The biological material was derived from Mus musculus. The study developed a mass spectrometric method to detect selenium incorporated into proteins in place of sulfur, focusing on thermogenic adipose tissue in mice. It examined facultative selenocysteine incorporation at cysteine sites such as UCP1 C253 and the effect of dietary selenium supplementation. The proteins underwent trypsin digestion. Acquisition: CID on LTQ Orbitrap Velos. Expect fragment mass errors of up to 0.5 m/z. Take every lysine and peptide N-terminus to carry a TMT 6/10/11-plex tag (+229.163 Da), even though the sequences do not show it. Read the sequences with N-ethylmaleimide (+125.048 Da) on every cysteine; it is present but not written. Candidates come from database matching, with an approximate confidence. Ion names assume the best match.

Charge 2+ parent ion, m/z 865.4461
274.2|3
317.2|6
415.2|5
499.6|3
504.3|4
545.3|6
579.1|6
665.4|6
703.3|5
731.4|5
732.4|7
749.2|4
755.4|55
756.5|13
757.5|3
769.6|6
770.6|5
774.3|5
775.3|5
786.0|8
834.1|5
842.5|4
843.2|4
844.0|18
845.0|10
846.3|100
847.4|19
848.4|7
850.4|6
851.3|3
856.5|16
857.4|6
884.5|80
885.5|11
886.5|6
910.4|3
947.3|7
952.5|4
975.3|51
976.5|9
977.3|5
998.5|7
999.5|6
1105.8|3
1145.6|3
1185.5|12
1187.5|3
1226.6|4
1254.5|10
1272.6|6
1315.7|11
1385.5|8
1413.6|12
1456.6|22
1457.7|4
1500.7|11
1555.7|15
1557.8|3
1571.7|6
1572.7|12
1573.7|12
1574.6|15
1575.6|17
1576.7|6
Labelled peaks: 274.2: y2 +VR | 755.4: y7 | 884.5: y8 +E | 1413.6: y11 +CWD | 317.2: b1 +S | 731.4: b3 +CW | 846.3: b4 +D | 975.3: b5 +E | 1272.6: b8 +PLS | 1385.5: b9 +I | 1456.6: b10 +A | 1555.7: b11 +V | 1254.5: b8-H2O | 703.3: a3 | 947.3: a5 | 1185.5: b7 or y10 | 856.5: precursor-H2O²⁺ | 756.5: y7+i | 847.4: b4+i | 885.5: y8+i | 976.5: b5+i | 1457.7: b10+i
Best candidate: SCWDEPLSIAVR
How sure: very high, 99%
Molecular formula: C74[13C]4H121N18[15N]O23S
Error: +4.0 ppm
Explained intensity: 63%
Order not shown by the fragments: C2-W3, P6-S8